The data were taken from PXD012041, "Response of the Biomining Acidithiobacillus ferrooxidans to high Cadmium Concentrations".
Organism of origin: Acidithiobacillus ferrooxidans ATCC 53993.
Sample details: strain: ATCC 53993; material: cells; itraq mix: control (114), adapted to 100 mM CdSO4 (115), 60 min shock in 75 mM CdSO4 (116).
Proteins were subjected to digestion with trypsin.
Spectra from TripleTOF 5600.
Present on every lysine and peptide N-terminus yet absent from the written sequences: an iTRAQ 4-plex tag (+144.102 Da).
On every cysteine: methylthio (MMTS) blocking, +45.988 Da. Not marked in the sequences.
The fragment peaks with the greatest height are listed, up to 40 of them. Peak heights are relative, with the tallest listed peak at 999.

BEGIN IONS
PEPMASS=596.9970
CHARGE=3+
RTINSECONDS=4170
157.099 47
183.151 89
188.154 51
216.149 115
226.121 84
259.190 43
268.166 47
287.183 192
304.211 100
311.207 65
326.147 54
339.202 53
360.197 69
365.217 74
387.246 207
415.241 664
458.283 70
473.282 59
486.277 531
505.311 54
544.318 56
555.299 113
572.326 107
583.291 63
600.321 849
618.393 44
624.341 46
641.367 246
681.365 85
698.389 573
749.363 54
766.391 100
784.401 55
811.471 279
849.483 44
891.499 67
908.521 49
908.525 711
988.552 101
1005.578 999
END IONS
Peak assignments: {"360.20": "y_3", "473.28": "y_4", "544.32": "y_5", "641.37": "y_6", "698.39": "y_7", "811.47": "y_8", "908.53": "y_9", "1005.58": "y_10", "216.15": "b_1", "287.18": "b_2", "415.24": "b_3", "486.28": "b_4", "600.32": "b_5", "784.40": "b_7", "624.34": "y_6-NH3", "681.37": "y_7-NH3", "891.50": "y_9-NH3", "988.55": "y_10-NH3", "583.29": "b_5-NH3", "766.39": "b_7-H2O", "188.15": "a_1", "259.19": "a_2", "387.25": "a_3", "458.28": "a_4", "572.33": "a_5", "268.17": "internal-PIG", "339.20": "internal-IGPA", "365.22": "internal-PPIG"}
What it could be:
- AAQANPSPPIGPALGQR (prob. 99%)
PTMs: only the fixed ones; Chemical formula: C75[13C]3H129N24[15N]O23; Monoisotopic mass: 1787.9764 Da; Share of listed intensity explained: 89%; Backbone bonds with an ion: 13 of 16; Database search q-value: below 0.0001; Protein match: Large ribosomal subunit protein uL11 (rplK, B5ELW8); Location: 15-31; Measured neutral mass: 1787.969 Da